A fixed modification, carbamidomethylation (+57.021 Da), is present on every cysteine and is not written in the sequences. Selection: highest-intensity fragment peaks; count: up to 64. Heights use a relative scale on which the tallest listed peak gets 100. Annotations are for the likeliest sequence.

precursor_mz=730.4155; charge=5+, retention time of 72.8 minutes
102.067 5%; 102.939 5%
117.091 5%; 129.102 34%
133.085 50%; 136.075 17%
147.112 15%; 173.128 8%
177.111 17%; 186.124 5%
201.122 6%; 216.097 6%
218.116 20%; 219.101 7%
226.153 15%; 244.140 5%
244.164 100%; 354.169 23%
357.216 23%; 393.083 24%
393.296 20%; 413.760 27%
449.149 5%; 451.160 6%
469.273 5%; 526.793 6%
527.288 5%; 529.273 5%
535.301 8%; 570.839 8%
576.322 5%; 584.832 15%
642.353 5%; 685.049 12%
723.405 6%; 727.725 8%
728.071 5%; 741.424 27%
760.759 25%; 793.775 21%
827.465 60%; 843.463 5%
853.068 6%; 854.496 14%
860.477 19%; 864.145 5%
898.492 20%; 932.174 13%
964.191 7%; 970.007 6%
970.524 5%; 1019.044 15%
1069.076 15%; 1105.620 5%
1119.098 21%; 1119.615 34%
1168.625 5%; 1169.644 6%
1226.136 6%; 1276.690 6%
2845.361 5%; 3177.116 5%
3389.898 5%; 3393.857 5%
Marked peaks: 147.112: y1+ +K | 244.164: y2+ +P | 970.524: y17++ | 685.049: y18+++ +L | 727.725: y19+++ +Q | 760.759: y20+++ +V | 793.775: y21+++ +V | 827.465: y22+++ +T | 860.477: y23+++ +V | 898.492: y24+++ +N | 932.174: y25+++ +T | 529.273: b4+ | 642.353: b5+ +I | 741.424: b6+ +V | 854.496: b7+ +L | 535.301: b9++ +TN | 584.832: b10++ +V | 129.102: y1-H2O+ | 226.153: y2-H2O+ | 723.405: b6-H2O+ | 469.273: b8-H2O++ | 526.793: b9-NH3++ | 576.322: b10-NH3++ | 173.128: int VT-CO | 201.122: int VT | 216.097: int TN
Top hit: (ac)-SKRDIVLTNVTVVQLLRQPCPVTRAPPPPEPK
ID confidence: strong
Other candidates: none found
Modifications: acetylation on the N-terminus; Formula: C162H275N47O46S; Theoretical neutral mass: 3647.0345 Da; Precursor mass error: +1.8 ppm; Matched intensity: 51%; Source protein: Glyceraldehyde-3-phosphate dehydrogenase, testis-specific (GAPDHS, O14556); Protein positions: 2-33; Neutral mass: 3647.041 Da; Order taken from the database: S1-D4, L16-E30

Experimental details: The sample derives from Homo sapiens. Sample conditions: material: ejaculated spermatozoa. Digest: trypsin. The data were collected using HCD fragmentation.